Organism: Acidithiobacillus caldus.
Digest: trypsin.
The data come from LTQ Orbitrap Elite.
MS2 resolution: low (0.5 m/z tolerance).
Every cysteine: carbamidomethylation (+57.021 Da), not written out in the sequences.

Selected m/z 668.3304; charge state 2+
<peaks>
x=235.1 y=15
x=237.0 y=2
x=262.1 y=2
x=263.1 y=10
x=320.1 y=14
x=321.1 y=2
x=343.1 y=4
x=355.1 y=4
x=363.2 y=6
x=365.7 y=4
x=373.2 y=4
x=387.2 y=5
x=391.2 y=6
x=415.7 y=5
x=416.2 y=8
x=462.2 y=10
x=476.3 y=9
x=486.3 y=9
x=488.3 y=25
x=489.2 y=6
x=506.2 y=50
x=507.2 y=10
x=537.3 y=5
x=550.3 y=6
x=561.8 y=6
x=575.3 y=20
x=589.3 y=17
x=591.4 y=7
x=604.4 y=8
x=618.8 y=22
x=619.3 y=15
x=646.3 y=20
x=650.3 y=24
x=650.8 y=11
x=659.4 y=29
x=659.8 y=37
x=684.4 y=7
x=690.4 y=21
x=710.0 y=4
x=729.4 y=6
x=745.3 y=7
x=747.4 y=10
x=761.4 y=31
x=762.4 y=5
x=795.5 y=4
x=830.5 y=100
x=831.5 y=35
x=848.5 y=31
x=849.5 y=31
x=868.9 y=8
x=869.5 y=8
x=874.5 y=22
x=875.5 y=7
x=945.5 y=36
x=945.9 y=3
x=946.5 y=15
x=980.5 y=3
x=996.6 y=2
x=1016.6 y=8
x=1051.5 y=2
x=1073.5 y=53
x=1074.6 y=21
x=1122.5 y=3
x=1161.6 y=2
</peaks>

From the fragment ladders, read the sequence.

The 2+ precursor at m/z 668.3304 corresponds to a neutral mass of 1334.646 Da.

Stepping through the y ions from the C-terminus, beginning from water plus a proton (19.018):
y2 262.1: +243.1 = possibly D + K/Q, or E + N, or G + W, or R + S (order not shown)
y3 391.2: +129.1 = E
y4 488.3: +97.1 = P
y5 589.3: +101.0 = T
y6 690.4: +101.1 = T
y7 761.4: +71.0 = A
y8 874.5: +113.1 = L/I
Subtracting the last y ion from MH+: 461.2 = a stretch of undetermined residues

Reading the b ions from the N-terminus, with a proton (1.007) as the start:
b 462.2: +461.2 = a stretch of undetermined residues
b 575.3: +113.1 = L/I
b 646.3: +71.0 = A
b 747.4: +101.1 = T
b 848.5: +101.1 = T
b 945.5: +97.0 = P
b 1074.6: +129.1 = E
b 1161.6: +87.0 = S
From the last b ion to the whole peptide (MH+ - H2O): 156.0 = R

So far the sequence reads (461.2 Da)LATTPESR, with masses in place of the unread parts. Leu and Ile weigh the same, so both are written L.

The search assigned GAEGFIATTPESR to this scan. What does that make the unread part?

GAEGF accounts for the 461.2 gap (calc. 461.191).
Its calculated mass is 1334.647 Da, and the precursor gives 1334.646.

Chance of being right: 0.99
Assignments: 262.1 (y2), 373.2 (y3-H2O), 391.2 (y3), 462.2 (b5), 488.3 (y4), 489.2 (y4 iso1), 575.3 (b6), 589.3 (y5), 604.4 (y11^2), 646.3 (b7), 659.4 (p-H2O^2), 690.4 (y6), 729.4 (b8-H2O), 747.4 (b8), 761.4 (y7), 762.4 (y7 iso1), 830.5 (b9-H2O), 831.5 (b9-H2O iso1), 848.5 (b9), 874.5 (y8), 875.5 (y8 iso1), 945.5 (b10), 1074.6 (b11), 1161.6 (b12)